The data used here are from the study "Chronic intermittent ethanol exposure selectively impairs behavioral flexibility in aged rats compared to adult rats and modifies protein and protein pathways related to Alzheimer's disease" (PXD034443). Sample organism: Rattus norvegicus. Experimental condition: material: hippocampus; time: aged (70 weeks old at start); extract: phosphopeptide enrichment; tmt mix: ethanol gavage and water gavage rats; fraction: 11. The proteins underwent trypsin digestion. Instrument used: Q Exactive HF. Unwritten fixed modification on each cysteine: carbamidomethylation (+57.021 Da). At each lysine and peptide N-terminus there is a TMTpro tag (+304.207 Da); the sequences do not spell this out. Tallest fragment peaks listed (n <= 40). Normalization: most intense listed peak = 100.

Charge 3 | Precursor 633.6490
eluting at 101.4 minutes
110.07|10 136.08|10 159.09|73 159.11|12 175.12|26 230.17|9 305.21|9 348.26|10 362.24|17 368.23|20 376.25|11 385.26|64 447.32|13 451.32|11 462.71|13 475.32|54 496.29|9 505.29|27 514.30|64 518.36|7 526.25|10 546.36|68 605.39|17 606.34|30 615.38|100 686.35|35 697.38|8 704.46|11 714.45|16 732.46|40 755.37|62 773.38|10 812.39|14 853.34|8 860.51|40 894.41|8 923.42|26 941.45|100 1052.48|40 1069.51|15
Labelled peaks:
y8-H3PO4: 941.45
b4-H2O: 615.38
W immonium: 159.09
b3: 546.36
y3: 385.26
y4: 514.30
y7-H3PO4: 755.37
b2: 475.32
b6: 860.51
b5: 732.46
y6: 686.35
y1: 175.12
y3-NH3: 368.23
b1: 362.24
b5-H2O: 714.45
y9-H3PO4: 1069.51
a2: 447.32
a5: 704.46
tag ion: 305.21
y4-H2O: 496.29
y7: 853.34
a3: 518.36
ID: GLASVQWS[Phospho]GDEPLR
Est. probability: 99%
Modified residues: phosphorylation on S8 | Calculated mass: 1897.9260 Da | Precursor mass error: -0.4 ppm | Intensity explained: 75% | Cleavages seen: 10 of 13 | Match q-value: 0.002 | Measured neutral mass: 1897.925 Da | Order taken from the database: S4-V5, G9-D10, P12-L13